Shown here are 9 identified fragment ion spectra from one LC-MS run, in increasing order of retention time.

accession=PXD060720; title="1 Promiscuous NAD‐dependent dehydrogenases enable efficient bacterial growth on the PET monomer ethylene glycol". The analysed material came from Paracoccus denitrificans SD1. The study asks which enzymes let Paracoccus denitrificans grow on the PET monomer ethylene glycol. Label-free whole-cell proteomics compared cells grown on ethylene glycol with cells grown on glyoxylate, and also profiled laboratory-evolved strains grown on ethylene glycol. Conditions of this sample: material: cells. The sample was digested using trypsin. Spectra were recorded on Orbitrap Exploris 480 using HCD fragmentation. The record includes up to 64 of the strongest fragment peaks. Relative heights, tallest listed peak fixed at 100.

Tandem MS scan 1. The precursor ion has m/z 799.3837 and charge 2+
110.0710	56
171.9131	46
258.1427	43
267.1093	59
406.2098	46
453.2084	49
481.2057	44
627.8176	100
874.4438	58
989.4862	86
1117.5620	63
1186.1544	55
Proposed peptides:
1. VDEHKDGPSVQMQK	90%
PTMs: none
Chemical formula: C66H108N20O24S
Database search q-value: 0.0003
Identified fragments:
mz,ion
406.21,y3 +MQK
874.44,y8
989.49,y9 +D
1117.56,y10 +K
627.82,y11^2 +H
481.21,b4
258.14,y2-NH3
453.21,a4
267.11,internal EH
110.07,imm H

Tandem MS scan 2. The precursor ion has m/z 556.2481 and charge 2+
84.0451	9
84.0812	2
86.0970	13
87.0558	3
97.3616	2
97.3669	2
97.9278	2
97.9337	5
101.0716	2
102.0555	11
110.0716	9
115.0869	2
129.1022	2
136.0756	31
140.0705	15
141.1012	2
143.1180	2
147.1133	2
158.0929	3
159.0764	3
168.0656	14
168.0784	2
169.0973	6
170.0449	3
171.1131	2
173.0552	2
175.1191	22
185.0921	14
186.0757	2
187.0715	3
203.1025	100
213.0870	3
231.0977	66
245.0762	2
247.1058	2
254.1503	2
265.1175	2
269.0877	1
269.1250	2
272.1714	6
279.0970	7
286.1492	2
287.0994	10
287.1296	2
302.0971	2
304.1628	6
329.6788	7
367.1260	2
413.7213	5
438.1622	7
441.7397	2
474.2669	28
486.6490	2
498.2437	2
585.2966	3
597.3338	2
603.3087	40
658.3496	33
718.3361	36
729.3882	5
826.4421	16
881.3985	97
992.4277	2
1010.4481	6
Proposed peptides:
1. TEYDEGLER	99%
PTMs: none
Chemical formula: C46H70N12O20
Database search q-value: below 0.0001
Identified fragments:
mz,ion
175.12,y1 +R
304.16,y2 +E
474.27,y4 +GL
603.31,y5 +E
718.34,y6 +D
881.40,y7 +Y
1010.45,y8 +E
231.10,b2 +TE
158.09,y1-NH3
286.15,y2-H2O
585.30,y5-H2O
992.43,y8-H2O
213.09,b2-H2O
203.10,a2
143.12,internal GL-CO
159.08,internal EG-CO
171.11,internal GL
187.07,internal EG
245.08,internal DE
279.10,internal YD
302.10,internal DEG
84.05,imm E-H2O
86.10,imm L/I
102.06,imm E
136.08,imm Y

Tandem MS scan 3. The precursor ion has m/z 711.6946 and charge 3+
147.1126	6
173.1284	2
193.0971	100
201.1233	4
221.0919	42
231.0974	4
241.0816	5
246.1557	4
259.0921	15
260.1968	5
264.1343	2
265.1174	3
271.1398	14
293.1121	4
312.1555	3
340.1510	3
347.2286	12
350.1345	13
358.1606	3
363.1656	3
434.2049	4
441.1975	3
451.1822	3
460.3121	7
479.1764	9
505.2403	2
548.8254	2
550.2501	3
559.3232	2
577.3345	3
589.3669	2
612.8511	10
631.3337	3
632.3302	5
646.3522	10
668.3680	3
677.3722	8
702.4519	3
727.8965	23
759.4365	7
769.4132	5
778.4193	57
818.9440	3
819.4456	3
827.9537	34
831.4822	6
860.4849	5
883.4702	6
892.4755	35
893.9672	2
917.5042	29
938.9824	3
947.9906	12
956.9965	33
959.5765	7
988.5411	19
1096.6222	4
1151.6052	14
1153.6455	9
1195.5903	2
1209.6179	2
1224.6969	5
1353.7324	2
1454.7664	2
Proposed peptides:
1. GYEEVTTEAGHKELEISLK	99%
PTMs: none
Chemical formula: C93H149N23O34
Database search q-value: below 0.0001
Identified fragments:
mz,ion
147.11,y1 +K
260.20,y2 +L
347.23,y3 +S
460.31,y4 +I
831.48,y7 +ELE
959.58,y8 +K
548.83,y9^2 +H
577.33,y10^2 +G
1224.70,y11 +A
612.85,y11^2
1353.73,y12 +E
677.37,y12^2
727.90,y13^2 +T
778.42,y14^2 +T
827.95,y15^2 +V
892.48,y16^2 +E
957.00,y17^2 +E
221.09,b2 +GY
350.13,b3 +E
479.18,b4 +E
668.37,y12-H2O^2
769.41,y14-H2O^2
818.94,y15-H2O^2
819.45,y15-NH3^2
883.47,y16-H2O^2
947.99,y17-H2O^2
193.10,a2
451.18,a4
173.13,internal VT-CO
201.12,internal VT
231.10,internal TE
241.08,internal EE-H2O
259.09,internal EE
265.12,internal YE-CO
293.11,internal YE
340.15,internal EEV-H2O
358.16,internal EEV
Further peaks fit a co-eluting peptide: AAQYAGTLSAIEAR (2+), giving y2 246.16, b3 271.14, b4 434.20, b5 505.24, y5 559.32, y6 646.35, y7 759.44, y8 860.48, y9 917.50, y10 988.54, y11 1151.61

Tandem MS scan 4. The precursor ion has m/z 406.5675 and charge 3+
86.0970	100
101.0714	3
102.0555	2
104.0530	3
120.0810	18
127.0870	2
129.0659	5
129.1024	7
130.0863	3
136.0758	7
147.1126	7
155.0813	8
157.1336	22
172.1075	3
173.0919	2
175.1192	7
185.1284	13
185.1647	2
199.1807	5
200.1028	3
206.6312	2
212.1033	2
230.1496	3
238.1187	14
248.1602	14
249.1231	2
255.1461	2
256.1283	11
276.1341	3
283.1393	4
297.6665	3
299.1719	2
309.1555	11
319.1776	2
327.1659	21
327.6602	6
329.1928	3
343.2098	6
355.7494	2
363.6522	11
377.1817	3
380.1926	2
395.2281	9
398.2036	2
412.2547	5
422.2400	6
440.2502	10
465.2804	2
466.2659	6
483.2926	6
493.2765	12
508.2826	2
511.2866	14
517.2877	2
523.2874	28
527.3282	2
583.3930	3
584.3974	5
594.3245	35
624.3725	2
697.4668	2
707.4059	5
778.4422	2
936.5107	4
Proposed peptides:
1. LAPGTAIAGAFTK	99%
PTMs: none
Chemical formula: C56H92N14O16
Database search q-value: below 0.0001
Identified fragments:
mz,ion
147.11,y1 +K
248.16,y2 +T
395.23,y3 +F
466.27,y4 +A
523.29,y5 +G
594.32,y6 +A
297.67,y6^2
707.41,y7 +I
778.44,y8 +A
936.51,y10 +GT
517.29,y11^2 +P
185.13,b2 +LA
440.25,b5 +PGT
511.29,b6 +A
624.37,b7 +I
129.10,y1-H2O
130.09,y1-NH3
230.15,y2-H2O
508.28,y11-H2O^2
422.24,b5-H2O
493.28,b6-H2O
157.13,a2
412.25,a5
483.29,a6
101.07,internal AG-CO
127.09,internal PG-CO
129.07,internal AG
155.08,internal PG
173.09,internal TA
200.10,internal AGA
238.12,internal PGT-H2O
249.12,internal FT
256.13,internal PGT
276.13,internal GAF
327.17,internal APGT
377.18,internal GAFT
86.10,imm L/I
120.08,imm F

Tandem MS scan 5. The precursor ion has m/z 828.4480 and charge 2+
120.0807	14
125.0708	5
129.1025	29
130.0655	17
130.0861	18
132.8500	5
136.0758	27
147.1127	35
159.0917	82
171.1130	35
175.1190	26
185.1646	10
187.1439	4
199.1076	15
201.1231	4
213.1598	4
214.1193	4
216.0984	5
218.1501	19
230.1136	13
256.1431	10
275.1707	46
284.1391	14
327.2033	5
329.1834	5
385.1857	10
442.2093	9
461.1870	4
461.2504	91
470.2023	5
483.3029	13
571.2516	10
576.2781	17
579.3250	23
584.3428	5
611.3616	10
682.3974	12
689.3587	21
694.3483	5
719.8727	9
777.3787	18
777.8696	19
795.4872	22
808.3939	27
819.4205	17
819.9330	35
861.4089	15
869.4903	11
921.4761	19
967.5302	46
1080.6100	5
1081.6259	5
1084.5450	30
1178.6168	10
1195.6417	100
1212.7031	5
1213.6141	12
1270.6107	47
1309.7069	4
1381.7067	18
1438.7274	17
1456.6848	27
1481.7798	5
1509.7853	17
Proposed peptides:
1. RNVIQAIGDIDWGAK	99%
PTMs: none
Chemical formula: C73H118N22O22
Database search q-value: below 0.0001
Identified fragments:
mz,ion
147.11,y1 +K
218.15,y2 +A
275.17,y3 +G
461.25,y4 +W
576.28,y5 +D
689.36,y6 +I
861.41,y8 +GD
483.30,b4
611.36,b5 +Q
682.40,b6 +A
795.49,b7 +I
967.53,b9 +GD
1080.61,b10 +I
1195.64,b11 +D
1381.71,b12 +W
1438.73,b13 +G
719.87,b13^2
1509.79,b14 +A
129.10,y1-H2O
130.09,y1-NH3
201.12,y2-NH3
1481.78,y14-H2O
1178.62,b11-NH3
819.93,p-NH3^2
171.11,internal IG
185.16,internal VI-CO
213.16,internal VI
214.12,internal NV
327.20,internal NVI
159.09,imm W

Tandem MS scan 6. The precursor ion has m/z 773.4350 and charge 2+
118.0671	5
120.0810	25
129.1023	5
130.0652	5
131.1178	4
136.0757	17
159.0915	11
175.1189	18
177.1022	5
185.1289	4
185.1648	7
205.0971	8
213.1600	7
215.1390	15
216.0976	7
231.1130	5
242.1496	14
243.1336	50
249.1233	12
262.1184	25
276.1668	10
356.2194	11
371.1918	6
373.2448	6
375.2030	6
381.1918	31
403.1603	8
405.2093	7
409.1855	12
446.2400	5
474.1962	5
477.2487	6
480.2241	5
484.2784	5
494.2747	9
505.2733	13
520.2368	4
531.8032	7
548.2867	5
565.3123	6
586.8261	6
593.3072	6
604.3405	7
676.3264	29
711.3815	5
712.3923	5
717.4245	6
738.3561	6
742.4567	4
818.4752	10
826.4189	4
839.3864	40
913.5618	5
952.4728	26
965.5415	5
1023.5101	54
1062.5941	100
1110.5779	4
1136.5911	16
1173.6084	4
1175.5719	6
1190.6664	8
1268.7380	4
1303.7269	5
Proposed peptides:
1. IELQPFTLVGATTR	99%
PTMs: none
Chemical formula: C70H116N18O21
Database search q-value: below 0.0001
Identified fragments:
mz,ion
175.12,y1 +R
276.17,y2 +T
505.27,y5 +GAT
604.34,y6 +V
717.42,y7 +L
818.48,y8 +T
965.54,y9 +F
1062.59,y10 +P
531.80,y10^2
1190.67,y11 +Q
1303.73,y12 +L
243.13,b2 +IE
356.22,b3 +L
484.28,b4 +Q
586.83,y11-H2O^2
215.14,a2
371.19,internal ELQ
120.08,imm F
Further peaks fit a co-eluting peptide: FGGFIALYGVDETR (2+), giving b2 205.10, b3 262.12, y3 405.21, b4 409.19, y4 520.24, b6 593.31, y6 676.33, y7 839.39, y8 952.47, y9 1023.51, y10 1136.59

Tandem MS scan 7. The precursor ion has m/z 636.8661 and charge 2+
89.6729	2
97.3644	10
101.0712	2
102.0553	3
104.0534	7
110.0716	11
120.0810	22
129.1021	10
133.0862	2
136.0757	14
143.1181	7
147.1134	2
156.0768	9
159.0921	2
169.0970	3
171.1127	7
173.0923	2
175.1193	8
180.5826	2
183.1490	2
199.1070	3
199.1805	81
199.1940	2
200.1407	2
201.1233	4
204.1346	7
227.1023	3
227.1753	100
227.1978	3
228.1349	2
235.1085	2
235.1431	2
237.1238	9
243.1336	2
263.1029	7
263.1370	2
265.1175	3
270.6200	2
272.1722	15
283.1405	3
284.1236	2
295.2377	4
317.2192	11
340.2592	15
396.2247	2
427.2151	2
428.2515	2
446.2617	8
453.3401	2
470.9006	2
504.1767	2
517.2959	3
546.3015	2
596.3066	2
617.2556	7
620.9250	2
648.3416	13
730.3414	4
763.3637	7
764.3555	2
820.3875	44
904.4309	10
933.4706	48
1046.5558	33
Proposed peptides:
1. ILILGDMAELGK	99%
PTMs: none
Chemical formula: C57H101N13O17S
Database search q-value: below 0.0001
Identified fragments:
mz,ion
147.11,y1 +K
204.13,y2 +G
317.22,y3 +L
446.26,y4 +E
517.30,y5 +A
648.34,y6 +M
763.36,y7 +D
820.39,y8 +G
933.47,y9 +L
1046.56,y10 +I
227.18,b2 +IL
340.26,b3 +I
453.34,b4 +L
129.10,y1-H2O
428.25,y4-H2O
199.18,a2
143.12,internal LG-CO
171.11,internal LG
243.13,internal EL
102.06,imm E
104.05,imm M

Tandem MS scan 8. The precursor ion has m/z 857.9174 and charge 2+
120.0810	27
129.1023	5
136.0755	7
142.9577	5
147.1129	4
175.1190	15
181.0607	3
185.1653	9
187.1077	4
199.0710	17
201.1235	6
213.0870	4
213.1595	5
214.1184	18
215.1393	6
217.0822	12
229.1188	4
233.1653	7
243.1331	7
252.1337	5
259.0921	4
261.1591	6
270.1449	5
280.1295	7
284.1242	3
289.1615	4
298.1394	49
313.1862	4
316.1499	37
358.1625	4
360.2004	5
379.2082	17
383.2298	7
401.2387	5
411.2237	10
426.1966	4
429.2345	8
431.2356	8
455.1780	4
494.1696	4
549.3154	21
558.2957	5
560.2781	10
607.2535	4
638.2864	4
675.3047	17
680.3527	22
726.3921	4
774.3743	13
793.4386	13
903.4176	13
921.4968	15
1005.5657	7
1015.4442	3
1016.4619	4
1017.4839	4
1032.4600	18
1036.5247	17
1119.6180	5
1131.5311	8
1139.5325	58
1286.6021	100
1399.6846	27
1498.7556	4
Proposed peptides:
1. ESVIFCDQIMGLGFR	90%
Identified fragments:
mz,ion
175.12,y1 +R
379.21,y3 +GF
549.32,y5 +GL
680.35,y6 +M
793.44,y7 +I
921.50,y8 +Q
1036.52,y9 +D
1139.53,y10 +C
1286.60,y11 +F
1399.68,y12 +I
1498.76,y13 +V
217.08,b2 +ES
316.15,b3 +V
429.23,b4 +I
199.07,b2-H2O
298.14,b3-H2O
411.22,b4-H2O
558.30,b5-H2O
401.24,a4
185.17,internal VI-CO
187.11,internal SV
213.16,internal VI
233.17,internal IF-CO
261.16,internal IF
494.17,internal FCDQ
120.08,imm F

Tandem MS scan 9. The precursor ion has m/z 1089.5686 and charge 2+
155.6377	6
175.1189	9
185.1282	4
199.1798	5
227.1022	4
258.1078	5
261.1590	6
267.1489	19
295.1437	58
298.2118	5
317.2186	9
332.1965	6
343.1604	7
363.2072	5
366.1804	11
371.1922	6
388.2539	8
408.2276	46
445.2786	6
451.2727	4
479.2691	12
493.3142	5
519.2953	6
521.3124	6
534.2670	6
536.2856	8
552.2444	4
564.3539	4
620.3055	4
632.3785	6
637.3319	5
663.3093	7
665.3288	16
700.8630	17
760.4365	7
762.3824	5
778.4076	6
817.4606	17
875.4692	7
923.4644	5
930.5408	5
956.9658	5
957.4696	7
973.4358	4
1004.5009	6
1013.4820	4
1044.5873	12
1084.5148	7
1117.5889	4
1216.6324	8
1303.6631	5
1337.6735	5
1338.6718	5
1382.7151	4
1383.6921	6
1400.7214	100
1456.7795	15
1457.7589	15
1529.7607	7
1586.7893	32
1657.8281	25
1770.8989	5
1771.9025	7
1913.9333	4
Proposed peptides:
1. FFLIAGEPSGDNLGGALMAGLK	99%
PTMs: none
Chemical formula: C99H156N24O29S
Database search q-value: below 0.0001
Identified fragments:
mz,ion
317.22,y3 +GLK
388.25,y4 +A
519.30,y5 +M
632.38,y6 +L
760.44,y8 +GA
817.46,y9 +G
930.54,y10 +L
1044.59,y11 +N
1216.63,y13 +GD
1303.66,y14 +S
1400.72,y15 +P
700.86,y15^2
1529.76,y16 +E
1586.79,y17 +G
1657.83,y18 +A
1770.90,y19 +I
295.14,b2 +FF
408.23,b3 +L
521.31,b4 +I
778.41,b7 +AGE
875.47,b8 +P
1382.72,y15-H2O
1383.69,y15-NH3
267.15,a2
493.31,a4
185.13,internal IA
227.10,internal EP
258.11,internal AGE
261.16,internal FL
298.21,internal LIA
343.16,internal DNL
371.19,internal IAGE
445.28,internal FLIA
1771.90,y19 13C